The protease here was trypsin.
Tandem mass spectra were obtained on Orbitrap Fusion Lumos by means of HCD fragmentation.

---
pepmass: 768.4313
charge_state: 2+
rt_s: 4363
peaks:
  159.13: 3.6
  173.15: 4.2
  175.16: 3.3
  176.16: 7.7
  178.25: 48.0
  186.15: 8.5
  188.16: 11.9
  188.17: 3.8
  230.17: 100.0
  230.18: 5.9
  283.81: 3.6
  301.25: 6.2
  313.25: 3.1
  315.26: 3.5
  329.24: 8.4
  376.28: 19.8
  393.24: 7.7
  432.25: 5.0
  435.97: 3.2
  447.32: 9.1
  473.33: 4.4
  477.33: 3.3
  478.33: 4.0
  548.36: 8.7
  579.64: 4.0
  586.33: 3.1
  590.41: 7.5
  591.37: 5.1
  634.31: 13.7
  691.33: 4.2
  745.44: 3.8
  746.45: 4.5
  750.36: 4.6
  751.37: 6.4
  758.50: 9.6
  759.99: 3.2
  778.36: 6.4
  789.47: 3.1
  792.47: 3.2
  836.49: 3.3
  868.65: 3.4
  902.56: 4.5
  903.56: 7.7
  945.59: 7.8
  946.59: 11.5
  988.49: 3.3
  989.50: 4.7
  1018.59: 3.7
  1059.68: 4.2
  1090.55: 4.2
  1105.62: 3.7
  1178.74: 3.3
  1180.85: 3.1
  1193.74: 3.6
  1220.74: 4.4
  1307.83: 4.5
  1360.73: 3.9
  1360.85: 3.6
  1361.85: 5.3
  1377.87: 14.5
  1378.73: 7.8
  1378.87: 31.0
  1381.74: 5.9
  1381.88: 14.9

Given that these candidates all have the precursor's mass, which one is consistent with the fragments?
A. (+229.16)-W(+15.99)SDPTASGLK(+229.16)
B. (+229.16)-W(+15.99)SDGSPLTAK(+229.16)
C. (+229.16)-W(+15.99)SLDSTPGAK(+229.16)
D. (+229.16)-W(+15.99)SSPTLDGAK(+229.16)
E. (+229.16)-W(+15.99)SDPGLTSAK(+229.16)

The answer is B. Ion types: b and y; matched: 4 for A, 10 for B, 4 for C, 3 for D and 5 for E.

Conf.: probable
Interpreted peaks: 376.28: y1, 447.32: y2, 548.36: y3, 758.50: y5, 902.56: y7, 432.25: b1, 634.31: b3, 691.33: b4, 778.36: b5, 988.49: b7, 750.36: a5, 230.17: cleaved tag